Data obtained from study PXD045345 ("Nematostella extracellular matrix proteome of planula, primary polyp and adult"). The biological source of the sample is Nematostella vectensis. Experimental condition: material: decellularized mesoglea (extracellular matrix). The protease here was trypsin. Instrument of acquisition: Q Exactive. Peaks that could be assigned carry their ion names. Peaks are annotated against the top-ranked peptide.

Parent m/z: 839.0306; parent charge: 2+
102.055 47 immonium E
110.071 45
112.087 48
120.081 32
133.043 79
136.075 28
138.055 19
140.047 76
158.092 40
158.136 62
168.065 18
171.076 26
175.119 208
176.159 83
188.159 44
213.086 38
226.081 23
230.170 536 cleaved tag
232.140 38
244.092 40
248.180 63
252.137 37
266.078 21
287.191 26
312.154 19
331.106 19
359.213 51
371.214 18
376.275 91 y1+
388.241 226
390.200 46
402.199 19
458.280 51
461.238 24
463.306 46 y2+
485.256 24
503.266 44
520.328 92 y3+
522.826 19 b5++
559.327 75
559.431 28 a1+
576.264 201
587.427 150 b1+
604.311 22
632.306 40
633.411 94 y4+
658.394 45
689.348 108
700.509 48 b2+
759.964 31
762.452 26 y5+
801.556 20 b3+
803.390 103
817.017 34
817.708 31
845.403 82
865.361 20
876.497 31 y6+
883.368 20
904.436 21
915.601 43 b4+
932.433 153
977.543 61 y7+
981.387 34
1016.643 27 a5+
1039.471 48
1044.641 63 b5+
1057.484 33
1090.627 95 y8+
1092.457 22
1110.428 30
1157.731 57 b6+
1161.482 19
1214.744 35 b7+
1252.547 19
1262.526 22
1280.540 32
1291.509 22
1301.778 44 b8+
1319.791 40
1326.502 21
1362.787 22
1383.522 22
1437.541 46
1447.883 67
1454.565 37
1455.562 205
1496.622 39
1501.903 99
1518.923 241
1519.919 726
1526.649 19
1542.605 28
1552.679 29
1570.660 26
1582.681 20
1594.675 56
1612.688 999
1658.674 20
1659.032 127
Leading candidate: [TMT6plex]-K[TMT6plex]LTNELGSK[TMT6plex]
Estimated confidence: 0.90
Also possible: n/a
Modifications: a TMT 6/10/11-plex tag on the N-terminus, a TMT 6/10/11-plex tag on K1 and a TMT 6/10/11-plex tag on K9 | Molecular formula: C66[13C]12H136N15[15N]3O21 | Calculated monoisotopic mass: 1676.0441 Da | Intensity explained: 22% | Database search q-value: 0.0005 | Protein: Laminin subunit beta-1 (NEMVEDRAFT_v1g187372, A7S9X8) | Position in protein: 1699-1707 | Neutral mass: 1676.047 Da | Stretches of unproven order: none